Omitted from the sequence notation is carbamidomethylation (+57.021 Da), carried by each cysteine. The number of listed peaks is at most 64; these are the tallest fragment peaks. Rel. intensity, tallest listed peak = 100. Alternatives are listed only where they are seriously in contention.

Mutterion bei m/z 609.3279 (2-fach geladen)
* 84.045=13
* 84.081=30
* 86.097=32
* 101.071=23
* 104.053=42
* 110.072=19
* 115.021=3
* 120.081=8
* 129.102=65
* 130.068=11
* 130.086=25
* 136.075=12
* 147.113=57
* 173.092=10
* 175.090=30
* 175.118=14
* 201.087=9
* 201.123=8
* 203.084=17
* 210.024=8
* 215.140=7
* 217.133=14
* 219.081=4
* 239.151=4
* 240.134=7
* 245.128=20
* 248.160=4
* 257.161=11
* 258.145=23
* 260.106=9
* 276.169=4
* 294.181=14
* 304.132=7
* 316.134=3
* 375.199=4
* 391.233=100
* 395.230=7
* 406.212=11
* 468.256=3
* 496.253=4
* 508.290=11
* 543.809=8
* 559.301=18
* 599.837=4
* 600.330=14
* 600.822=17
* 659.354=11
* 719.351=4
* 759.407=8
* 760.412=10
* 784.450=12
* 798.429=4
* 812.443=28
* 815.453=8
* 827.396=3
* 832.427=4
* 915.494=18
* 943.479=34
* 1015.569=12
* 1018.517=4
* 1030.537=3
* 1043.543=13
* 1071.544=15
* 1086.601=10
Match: MATVRPGVMQK
ID confidence: 99%
Other contenders: none found
Modifications: none
Calculated monoisotopic mass: 1216.6420 Da
Precursor error: -0.6 ppm
Share of listed intensity explained: 60%
Bond coverage: 8 of 10
Observed mass: 1216.641 Da
Cleavage: one end was not made by the enzyme
Explained peaks: 84.045: immonium Q-NH3; 84.081: immonium K-NH3; 101.071: immonium Q; 104.053: immonium M; 129.102: y(1)-H2O; 130.086: y(1)-NH3; 147.113: y(1); 173.092: AT internal; 175.090: a(2); 201.123: TV internal; 203.084: b(2); 257.161: y(2)-H2O; 258.145: y(2)-NH3; 260.106: MQ internal; 304.132: b(3); 406.212: y(3); 508.290: y(9)++; 543.809: y(10)++; 559.301: b(5); 659.354: y(6); 784.450: a(8); 798.429: y(7)-NH3; 812.443: b(8); 815.453: y(7); 915.494: a(9); 943.479: b(9); 1015.569: y(9); 1043.543: a(10); 1071.544: b(10); 1086.601: y(10)

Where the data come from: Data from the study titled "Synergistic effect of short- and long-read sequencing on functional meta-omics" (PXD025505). Recorded for this sample: organism: human gut metagenome; material: feces; clinical group: healthy; extract: protein fraction from sequential DNA/RNA/protein extraction, in-gel tryptic digest. Digestion of the proteins employed trypsin. Acquisition was done on Q Exactive HF.